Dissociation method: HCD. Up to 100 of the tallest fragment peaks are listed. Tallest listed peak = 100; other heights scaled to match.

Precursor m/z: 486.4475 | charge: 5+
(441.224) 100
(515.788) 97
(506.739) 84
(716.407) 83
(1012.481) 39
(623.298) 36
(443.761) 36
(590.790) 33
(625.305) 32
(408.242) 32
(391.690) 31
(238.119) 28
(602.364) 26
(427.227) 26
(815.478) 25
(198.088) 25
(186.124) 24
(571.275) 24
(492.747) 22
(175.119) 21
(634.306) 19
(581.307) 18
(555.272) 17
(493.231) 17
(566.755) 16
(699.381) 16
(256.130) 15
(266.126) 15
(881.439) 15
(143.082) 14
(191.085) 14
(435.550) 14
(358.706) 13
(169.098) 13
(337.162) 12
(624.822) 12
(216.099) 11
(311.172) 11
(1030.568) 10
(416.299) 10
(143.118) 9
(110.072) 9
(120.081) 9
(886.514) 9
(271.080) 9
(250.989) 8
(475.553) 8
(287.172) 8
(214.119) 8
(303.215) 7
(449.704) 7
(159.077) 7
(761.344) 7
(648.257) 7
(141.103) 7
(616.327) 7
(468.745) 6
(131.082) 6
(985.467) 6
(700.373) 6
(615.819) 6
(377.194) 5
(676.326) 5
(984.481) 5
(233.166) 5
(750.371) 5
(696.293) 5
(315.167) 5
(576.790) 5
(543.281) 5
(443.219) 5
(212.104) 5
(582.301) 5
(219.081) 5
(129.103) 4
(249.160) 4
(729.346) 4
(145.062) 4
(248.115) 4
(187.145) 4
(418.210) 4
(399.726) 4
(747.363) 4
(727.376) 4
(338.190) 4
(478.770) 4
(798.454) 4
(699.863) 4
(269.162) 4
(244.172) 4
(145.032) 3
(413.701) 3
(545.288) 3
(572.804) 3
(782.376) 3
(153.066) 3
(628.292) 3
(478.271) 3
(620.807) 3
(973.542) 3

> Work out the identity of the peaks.
* 175.12 = y(1)+
* 303.22 = y(2)+
* 416.30 = y(3)+
* 244.17 = y(4)++
* 602.36 = y(5)+
* 716.41 = y(6)+
* 358.71 = y(6)++
* 815.48 = y(7)+
* 408.24 = y(7)++
* 886.51 = y(8)+
* 443.76 = y(8)++
* 973.54 = y(9)+
* 1030.57 = y(10)+
* 515.79 = y(10)++
* 581.31 = y(11)++
* 624.82 = y(12)++
* 266.13 = b(3)+
* 337.16 = b(4)+
* 571.28 = b(6)+
* 782.38 = b(8)+
* 391.69 = b(8)++
* 881.44 = b(9)+
* 441.22 = b(9)++
* 1012.48 = b(10)+
* 555.27 = b(11)++
* 590.79 = b(12)++
* 634.31 = b(13)++
* 699.38 = y(6)-NH3+
* 798.45 = y(7)-NH3+
* 399.73 = y(7)-NH3++
* 478.27 = y(9)-H2O++
* 615.82 = y(12)-H2O++
* 699.86 = y(14)-H2O++
* 248.12 = b(3)-H2O+
* 625.31 = b(13)-H2O++
* 543.28 = a(6)+
* 984.48 = a(10)+
* 131.08 = internal AS-CO
* 141.10 = internal AP-CO
* 145.06 = internal GS
* 159.08 = internal AS
* 169.10 = internal AP
* 186.12 = internal NV-CO
* 191.09 = internal SM-CO
* 198.09 = internal GSA-H2O
* 212.10 = internal PN
* 214.12 = internal NV
* 216.10 = internal GSA
* 219.08 = internal SM
* 238.12 = internal PAS-H2O
* 256.13 = internal PAS
* 311.17 = internal PNV
* 315.17 = internal GSAV
* 377.19 = internal AHAP
* 443.22 = internal HAPH
* 545.29 = internal PHPNV
* 676.33 = internal PHPNVM
* 110.07 = imm. H
* 478.77 = y(9)-H2O++ isotope

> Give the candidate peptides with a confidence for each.
- GAHAPHPNVMPASMGSAVNDALKR (prob. 0.99)

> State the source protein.
Homeobox protein Meis2 (MEIS2, O14770), residues 52 to 75.

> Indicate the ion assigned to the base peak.
The ion b(9)++ accounts for m/z 441.224: the first 9 residues (GAHAPHPNV), charge 2+.

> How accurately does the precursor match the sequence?
The computed m/z is 486.4453; the error is therefore +4.6 ppm.

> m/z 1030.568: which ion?
You are looking at y(10)+ at m/z 1030.568, which corresponds to the last 10 residues (GSAVNDALKR), charge 1+.